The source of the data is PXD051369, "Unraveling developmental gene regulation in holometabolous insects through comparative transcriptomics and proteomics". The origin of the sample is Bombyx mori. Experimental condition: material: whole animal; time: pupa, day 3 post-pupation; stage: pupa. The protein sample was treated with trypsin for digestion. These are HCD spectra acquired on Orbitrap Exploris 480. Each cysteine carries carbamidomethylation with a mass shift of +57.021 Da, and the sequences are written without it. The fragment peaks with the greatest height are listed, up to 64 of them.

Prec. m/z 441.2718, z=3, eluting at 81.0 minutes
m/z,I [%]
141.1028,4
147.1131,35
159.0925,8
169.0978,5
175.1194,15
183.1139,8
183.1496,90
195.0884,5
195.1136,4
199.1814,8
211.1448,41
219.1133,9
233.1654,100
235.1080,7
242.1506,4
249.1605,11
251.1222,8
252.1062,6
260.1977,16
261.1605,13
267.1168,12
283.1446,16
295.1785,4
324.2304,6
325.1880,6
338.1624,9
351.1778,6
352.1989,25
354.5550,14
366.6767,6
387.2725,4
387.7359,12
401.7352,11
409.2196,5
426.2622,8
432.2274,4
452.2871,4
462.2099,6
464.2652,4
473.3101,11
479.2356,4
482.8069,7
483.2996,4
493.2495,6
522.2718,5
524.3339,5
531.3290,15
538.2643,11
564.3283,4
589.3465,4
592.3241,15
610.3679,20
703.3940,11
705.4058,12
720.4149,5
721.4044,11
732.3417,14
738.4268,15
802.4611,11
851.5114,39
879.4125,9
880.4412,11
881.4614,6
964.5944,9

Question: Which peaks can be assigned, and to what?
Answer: 147.1131 y1, 260.1977 y2, 473.3101 y4, 610.3679 y5, 738.4268 y6, 851.5114 y7, 426.2622 y7^2, 964.5944 y8, 482.8069 y8^2, 531.3290 y9^2, 354.5550 y9^3, 261.1605 b2, 721.4044 y6-NH3, 233.1654 a2, 324.2304 int. LPI, 351.1778 int. HNV, 452.2871 int. PIIQ, 464.2652 int. HNVL, 479.2356 int. QHNV, 493.2495 int. IQHN, 589.3465 int. PIIQH, 703.3940 int. PIIQHN

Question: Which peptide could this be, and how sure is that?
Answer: FLPIIQHNVLK
Estimated confidence: 0.99